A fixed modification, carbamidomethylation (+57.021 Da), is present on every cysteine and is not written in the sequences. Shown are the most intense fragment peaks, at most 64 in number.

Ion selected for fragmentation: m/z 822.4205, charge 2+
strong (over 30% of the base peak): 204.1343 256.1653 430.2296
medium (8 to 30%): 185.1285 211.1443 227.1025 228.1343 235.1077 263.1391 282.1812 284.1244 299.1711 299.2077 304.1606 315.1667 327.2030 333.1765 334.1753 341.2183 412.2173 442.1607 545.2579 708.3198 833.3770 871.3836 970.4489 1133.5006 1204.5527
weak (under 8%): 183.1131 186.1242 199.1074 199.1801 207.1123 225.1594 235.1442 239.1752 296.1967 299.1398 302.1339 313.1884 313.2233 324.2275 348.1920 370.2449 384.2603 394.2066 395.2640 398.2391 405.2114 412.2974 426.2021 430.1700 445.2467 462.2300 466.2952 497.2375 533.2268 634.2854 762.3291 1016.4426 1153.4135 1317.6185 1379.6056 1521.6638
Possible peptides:
1. VGVAIAYVYYDPEGK (confidence 99%)
Chemical formula: C78H114N16O23 | Precursor mass error: +1.3 ppm | Backbone bonds with an ion: 10 of 14 | Source protein: Adenylosuccinate synthetase (LMXM_13_1190, E9APE3) | Species: Leishmania mexicana | Precursor neutral mass: 1642.826 Da
Ions assigned: internal AI (185.1285) | y2-H2O (186.1242) | internal PE-CO (199.1074) | y2 (204.1343) | internal AY-CO (207.1123) | internal PE (227.1025) | internal GVA (228.1343) | internal AY (235.1077) | internal YV-CO (235.1442) | b3 (256.1653) | internal YV (263.1391) | internal PEG (284.1244) | a4 (299.2077) | y3-H2O (315.1667) | b4 (327.2030) | y3 (333.1765) | internal AYV (334.1753) | internal GVAI (341.2183) | internal IAY (348.1920) | y4-H2O (412.2173) | internal YVY (426.2021) | y4 (430.2296) | internal YYD (442.1607) | internal AYVY (497.2375) | y5 (545.2579) | y6 (708.3198) | y7 (871.3836) | y8 (970.4489) | y10 (1204.5527)

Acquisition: Source species: Leishmania mexicana MHOM/GT/2001/U1103. The proteins underwent trypsin digestion. Note that the data were acquired on Q Exactive with HCD fragmentation.